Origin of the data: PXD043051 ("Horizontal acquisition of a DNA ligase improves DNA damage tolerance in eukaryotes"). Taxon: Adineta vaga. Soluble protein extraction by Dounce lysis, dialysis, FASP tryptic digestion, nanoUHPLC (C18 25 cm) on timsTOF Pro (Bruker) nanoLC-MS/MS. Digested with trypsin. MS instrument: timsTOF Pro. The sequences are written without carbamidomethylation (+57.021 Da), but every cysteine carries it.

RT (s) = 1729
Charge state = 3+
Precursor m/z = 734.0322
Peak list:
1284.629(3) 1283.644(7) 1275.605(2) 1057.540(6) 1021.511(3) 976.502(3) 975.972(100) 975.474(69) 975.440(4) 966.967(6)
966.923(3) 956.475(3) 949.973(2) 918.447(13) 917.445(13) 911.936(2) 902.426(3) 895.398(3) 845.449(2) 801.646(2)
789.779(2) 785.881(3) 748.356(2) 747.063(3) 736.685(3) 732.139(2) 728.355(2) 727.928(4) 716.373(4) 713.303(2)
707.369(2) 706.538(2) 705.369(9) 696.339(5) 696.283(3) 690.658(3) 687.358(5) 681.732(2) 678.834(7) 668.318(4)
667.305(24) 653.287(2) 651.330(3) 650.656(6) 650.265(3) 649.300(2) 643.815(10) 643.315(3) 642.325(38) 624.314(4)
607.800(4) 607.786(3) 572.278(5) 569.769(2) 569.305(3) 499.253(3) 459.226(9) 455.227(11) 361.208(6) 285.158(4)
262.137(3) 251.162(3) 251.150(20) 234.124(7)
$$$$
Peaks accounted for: 262.14 = y2, 361.21 = y3, 569.31 = y5, 285.16 = y5++, 716.37 = y6, 1057.54 = y10, 1283.64 = y12, 642.33 = y12++, 748.36 = y14++, 975.47 = y18++, 650.66 = y18+++, 696.34 = y19+++, 251.15 = b2, 705.37 = b6, 917.45 = b8, 459.23 = b8++, 572.28 = b10++, 607.80 = b11++, 643.32 = b12++, 678.83 = b13++, 918.45 = y17-NH3++, 966.97 = y18-NH3++, 687.36 = b6-H2O, 911.94 = b17-NH3++, 728.36 = prec-NH3+++, 455.23 = PDKN internal, 667.31 = PDKNPD internal, 975.97 = y18++ iso1
Top hit: LHPDKNPDPEAAAQFHAVDK
Certainty: secure
Formula: C97H146N28O31; Monoisotopic mass: 2199.0709 Da; Error: +1.8 ppm; Intensity explained: 78%; Bond coverage: 12 of 19; Observed mass: 2199.075 Da